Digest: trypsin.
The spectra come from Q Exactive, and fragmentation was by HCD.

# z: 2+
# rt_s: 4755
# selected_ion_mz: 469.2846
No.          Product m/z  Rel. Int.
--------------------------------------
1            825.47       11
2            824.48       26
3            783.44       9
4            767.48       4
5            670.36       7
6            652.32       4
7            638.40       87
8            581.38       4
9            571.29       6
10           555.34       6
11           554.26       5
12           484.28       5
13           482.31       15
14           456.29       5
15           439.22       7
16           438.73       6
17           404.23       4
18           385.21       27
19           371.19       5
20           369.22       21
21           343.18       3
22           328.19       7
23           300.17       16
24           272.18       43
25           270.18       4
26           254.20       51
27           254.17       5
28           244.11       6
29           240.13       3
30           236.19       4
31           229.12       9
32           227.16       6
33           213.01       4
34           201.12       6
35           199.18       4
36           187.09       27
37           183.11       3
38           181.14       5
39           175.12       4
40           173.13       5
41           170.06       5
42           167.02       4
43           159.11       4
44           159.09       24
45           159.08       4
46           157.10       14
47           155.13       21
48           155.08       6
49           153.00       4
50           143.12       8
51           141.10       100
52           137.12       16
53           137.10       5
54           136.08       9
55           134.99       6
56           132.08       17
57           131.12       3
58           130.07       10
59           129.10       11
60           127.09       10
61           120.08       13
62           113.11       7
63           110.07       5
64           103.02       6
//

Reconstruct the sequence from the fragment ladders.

Neutral precursor mass: 936.555 Da, from m/z 469.2846 at charge 2+.

The y series goes from the C-terminus, and its starting value is water plus a proton (19.018):
y1 155.13: +136.11 = K(+8.01)
y2 254.20: +99.07 = V
y3 369.22: +115.02 = D
y4 482.31: +113.09 = L/I
y5 581.38: +99.07 = V
y6 638.40: +57.02 = G
y7 824.48: +186.08 = W
Remaining mass between the last y ion and MH+: 113.08 = L/I

The b-ion series, read from the N-terminus, with a start of 1.007 (one proton):
b2 300.17: +299.16 = a gap (could be L/I + W, in either order)
b ion 783.44: +483.27 = a gap that this step does not resolve
Step from the final b ion to the whole peptide (MH+ - H2O): 136.11 = K(+8.01)

The sequence assigned to this spectrum is LWGVIDVK(+8.01), and its computed mass is 936.552 Da. The masses do not tell L from I, so that choice is not read from the ladders.

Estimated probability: 99%
Marked peaks: 638.40 is y6, 254.20 is y2, 272.18 is a2, 385.21 is internal-GVID, 824.48 is y7, 159.09 is W immonium, 155.13 is y1, 369.22 is y3, 300.17 is b2, 137.12 is y1-H2O, 482.31 is y4, 157.10 is internal-GV, 129.10 is internal-GV-CO, 783.44 is b7, 229.12 is internal-ID, 328.19 is internal-VID, 244.11 is internal-WG, 201.12 is internal-ID-CO, 404.23 is y7-NH3++, 236.19 is y2-H2O, 270.18 is internal-GVI, 581.38 is y5, 343.18 is internal-WGV